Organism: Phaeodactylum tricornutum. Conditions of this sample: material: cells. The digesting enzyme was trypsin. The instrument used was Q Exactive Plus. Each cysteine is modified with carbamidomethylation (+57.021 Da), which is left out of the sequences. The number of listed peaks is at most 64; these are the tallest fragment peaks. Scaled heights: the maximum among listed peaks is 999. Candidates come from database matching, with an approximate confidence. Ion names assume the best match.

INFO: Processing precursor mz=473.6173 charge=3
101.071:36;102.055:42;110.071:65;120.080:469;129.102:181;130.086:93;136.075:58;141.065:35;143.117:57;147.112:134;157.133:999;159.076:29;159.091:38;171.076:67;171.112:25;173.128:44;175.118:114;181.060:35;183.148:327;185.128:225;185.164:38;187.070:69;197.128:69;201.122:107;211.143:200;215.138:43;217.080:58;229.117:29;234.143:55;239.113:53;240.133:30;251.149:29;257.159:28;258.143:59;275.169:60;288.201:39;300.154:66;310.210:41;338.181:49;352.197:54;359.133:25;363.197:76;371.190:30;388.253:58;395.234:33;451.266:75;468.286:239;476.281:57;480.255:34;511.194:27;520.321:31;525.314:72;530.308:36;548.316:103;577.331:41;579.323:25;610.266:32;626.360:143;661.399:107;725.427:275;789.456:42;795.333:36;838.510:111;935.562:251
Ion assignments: immonium Q 101.07 | immonium H 110.07 | y1-H2O 129.10 | y1-NH3 130.09 | y1 147.11 | a2 157.13 | int(AD-CO) 159.08 | int(VT-CO) 173.13 | int(IP-CO) 183.15 | b2 185.13 | int(AD) 187.07 | int(VT) 201.12 | int(IP) 211.14 | int(DI) 229.12 | int(TH) 239.11 | int(HI) 251.15 | y2-H2O 257.16 | y2-NH3 258.14 | y2 275.17 | int(IAD) 300.15 | int(PIV) 310.21 | int(VTH) 338.18 | int(THI) 352.20 | b4 371.19 | y3 388.25 | int(IVTH) 451.27 | y8^2 468.29 | int(THIQ) 480.26 | y4 525.31 | int(PIVTH) 548.32 | y5 626.36 | int(PIVTHI) 661.40 | y6 725.43 | y7 838.51 | y8 935.56
ID: AIADIPIVTHIQK - 0.99
Modifications: none; Calculated mass: 1417.8293 Da; Error: +0.5 ppm; Matched intensity: 72%; Cleavages seen: 10 of 12